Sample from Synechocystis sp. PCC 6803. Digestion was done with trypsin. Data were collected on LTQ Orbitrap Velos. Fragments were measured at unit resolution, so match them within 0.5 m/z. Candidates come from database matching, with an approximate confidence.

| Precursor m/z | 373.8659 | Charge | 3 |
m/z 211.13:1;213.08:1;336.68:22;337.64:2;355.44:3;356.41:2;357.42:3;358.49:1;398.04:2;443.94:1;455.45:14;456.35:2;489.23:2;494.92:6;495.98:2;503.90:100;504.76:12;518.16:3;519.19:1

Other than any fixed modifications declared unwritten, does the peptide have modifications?
No, there is none to report.

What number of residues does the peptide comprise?
9 residues.

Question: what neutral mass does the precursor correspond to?
1118.576 Da, found by subtracting 1.00728 from the m/z and multiplying the difference by 3.

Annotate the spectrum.
503.90: y8^2
455.45: y7^2
494.92: y8-H2O^2
518.16: y4

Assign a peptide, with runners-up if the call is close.
LPDYLFHSK
Certainty: 0.99